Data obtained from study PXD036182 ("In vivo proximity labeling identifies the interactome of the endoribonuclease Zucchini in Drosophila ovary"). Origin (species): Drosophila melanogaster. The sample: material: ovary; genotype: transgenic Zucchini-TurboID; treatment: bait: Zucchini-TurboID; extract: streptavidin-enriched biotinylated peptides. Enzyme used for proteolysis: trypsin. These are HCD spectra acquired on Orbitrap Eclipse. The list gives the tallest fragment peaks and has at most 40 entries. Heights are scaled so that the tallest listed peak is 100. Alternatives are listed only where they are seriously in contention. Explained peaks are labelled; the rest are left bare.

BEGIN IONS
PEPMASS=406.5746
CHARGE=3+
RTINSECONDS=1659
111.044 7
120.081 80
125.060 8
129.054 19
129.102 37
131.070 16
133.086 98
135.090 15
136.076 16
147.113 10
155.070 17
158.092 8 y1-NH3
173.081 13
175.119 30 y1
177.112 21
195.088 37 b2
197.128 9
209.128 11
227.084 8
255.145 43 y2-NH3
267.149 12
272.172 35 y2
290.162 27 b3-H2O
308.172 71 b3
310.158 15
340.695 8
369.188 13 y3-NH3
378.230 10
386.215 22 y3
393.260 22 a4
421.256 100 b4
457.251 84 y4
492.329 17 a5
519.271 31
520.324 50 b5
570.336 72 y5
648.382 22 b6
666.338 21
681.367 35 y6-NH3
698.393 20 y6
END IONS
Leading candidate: HGLLVQLANPR
Posterior probability: 99%
Also possible: none in contention
Modifications: none | Molecular formula: C54H92N18O14 | Theoretical neutral mass: 1216.7040 Da | Precursor mass error: -1.7 ppm | Intensity explained: 59% | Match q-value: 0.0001 | Species: Drosophila melanogaster | Neutral mass: 1216.702 Da | Residues whose order the peaks leave open: H1-G2